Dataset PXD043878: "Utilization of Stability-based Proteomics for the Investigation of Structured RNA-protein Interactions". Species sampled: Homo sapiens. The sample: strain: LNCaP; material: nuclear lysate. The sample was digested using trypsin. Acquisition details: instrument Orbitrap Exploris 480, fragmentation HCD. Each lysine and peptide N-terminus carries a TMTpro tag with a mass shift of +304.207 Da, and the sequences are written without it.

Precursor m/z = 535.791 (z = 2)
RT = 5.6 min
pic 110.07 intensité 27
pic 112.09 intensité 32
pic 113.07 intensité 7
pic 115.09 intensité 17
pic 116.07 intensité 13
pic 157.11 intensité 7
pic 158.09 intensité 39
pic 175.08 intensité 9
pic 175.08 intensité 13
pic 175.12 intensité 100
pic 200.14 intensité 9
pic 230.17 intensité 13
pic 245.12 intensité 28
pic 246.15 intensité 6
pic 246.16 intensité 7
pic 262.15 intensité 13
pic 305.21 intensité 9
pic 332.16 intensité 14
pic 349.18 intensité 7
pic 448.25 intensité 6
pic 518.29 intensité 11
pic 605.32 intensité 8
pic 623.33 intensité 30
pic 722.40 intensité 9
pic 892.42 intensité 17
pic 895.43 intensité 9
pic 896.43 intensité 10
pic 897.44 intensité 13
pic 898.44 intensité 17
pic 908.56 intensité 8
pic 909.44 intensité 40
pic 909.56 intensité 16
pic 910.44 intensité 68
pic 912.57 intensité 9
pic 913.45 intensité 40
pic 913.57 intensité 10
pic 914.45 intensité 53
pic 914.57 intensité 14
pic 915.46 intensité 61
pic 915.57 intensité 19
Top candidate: SGSSVSSR
Certainty: secure
Modifications: only the fixed ones; Molecular formula: C36[13C]7H76N12[15N]2O17; Calculated monoisotopic mass: 1069.5688 Da; Share of listed intensity explained: 37%; Cleavages seen: 4 of 7; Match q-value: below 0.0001; Protein match: Periphilin-1 (PPHLN1, Q8NEY8); Residues: 145-152; Order not shown by the fragments: S1-S4
Fragment annotation:
- y1+, 175.12
- y2+, 262.15
- y3+, 349.18
- y4+, 448.25
- b4+, 623.33
- b5+, 722.40
- y1-H2O+, 157.11
- y1-NH3+, 158.09
- y2-NH3+, 245.12
- y3-NH3+, 332.16
- b3-H2O+, 518.29
- b4-H2O+, 605.32
- imm R-NH3, 112.09
- tag ion, 305.21